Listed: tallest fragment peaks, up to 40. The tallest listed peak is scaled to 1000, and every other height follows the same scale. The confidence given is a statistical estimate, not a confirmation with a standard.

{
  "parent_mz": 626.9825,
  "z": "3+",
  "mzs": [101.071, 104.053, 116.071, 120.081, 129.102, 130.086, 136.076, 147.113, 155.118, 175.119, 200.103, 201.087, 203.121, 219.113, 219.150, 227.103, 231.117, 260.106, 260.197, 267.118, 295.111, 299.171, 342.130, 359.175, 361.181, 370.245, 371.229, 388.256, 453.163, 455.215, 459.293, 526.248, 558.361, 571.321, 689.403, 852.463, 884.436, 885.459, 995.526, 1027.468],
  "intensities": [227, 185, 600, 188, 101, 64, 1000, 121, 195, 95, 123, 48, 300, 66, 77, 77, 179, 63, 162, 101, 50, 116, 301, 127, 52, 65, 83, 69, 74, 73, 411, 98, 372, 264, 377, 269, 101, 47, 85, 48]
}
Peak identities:
  101.071 imm Q
  104.053 imm M
  129.102 y(1)-H2O
  130.086 y(1)-NH3
  136.076 imm Y
  147.113 y(1)
  200.103 int. AQ
  203.121 a(2)
  227.103 int. PE
  231.117 b(2)
  260.106 int. MQ
  260.197 y(2)
  267.118 int. YM-CO
  295.111 int. YM
  299.171 int. VAQ
  342.130 int. PED
  359.175 b(3)
  370.245 y(3)-H2O
  371.229 y(3)-NH3
  388.256 y(3)
  455.215 int. PEDL
  459.293 y(4)
  526.248 int. PEDLA
  558.361 y(5)
  689.403 y(6)
  852.463 y(7)
  995.526 y(8)
  1027.468 b(9)
Peptide candidates:
  VMQPEDLAE(me)YMVAQLK, probability 80%
  something unlisted, probability 20%
Precursor neutral mass: 1877.926 Da

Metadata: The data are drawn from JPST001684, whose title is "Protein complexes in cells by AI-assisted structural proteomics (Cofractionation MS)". The sample under study is from Bacillus subtilis subsp. subtilis str. 168. Enzyme used for proteolysis: trypsin. The instrument in this experiment was Q Exactive.